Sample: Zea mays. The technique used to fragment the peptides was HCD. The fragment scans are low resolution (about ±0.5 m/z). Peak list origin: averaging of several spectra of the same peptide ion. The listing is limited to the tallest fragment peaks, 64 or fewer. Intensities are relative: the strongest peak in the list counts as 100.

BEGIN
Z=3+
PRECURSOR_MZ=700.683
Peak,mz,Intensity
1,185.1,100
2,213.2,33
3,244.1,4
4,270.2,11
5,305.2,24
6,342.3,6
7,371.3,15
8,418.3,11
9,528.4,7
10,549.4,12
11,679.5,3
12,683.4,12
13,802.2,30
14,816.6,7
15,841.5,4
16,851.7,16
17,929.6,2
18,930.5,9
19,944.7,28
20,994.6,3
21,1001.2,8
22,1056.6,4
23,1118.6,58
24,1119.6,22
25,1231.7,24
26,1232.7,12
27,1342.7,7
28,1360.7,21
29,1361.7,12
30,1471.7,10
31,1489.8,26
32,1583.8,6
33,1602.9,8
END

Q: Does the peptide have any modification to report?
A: No, none.

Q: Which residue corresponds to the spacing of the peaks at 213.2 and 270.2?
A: The separation is 57.0, consistent with glycine (G) at residue mass 57.0.

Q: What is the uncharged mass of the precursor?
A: Computed: 2099.027 Da. Method: (m/z − 1.00728) × 3.

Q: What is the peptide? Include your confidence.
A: {"VLGEVIEEIMGDHEMLTGK": "high"}

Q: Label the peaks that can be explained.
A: 305.2 y3 | 418.3 y4 | 549.4 y5 | 930.5 y8 | 1118.6 y10 | 1231.7 y11 | 1360.7 y12 | 1489.8 y13 | 1602.9 y14 | 802.2 y14++ | 851.7 y15++ | 944.7 y17++ | 1001.2 y18++ | 213.2 b2 | 270.2 b3 | 1342.7 y12-H2O | 1471.7 y13-H2O | 185.1 a2 | 371.3 a4 | 1119.6 y10 isotope | 1232.7 y11 isotope | 1361.7 y12 isotope

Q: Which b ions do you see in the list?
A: b2 and b3.

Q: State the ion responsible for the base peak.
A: The peak at m/z 185.1 is assigned to a2, which represents the first 2 residues (VL), charge 1+, minus CO.

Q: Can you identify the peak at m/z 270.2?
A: Peak m/z 270.2 -> b3: the first 3 residues (VLG), charge 1+.

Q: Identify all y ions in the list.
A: y3, y4, y5, y8, y10, y11, y12, y13, y14, y15, y17 and y18.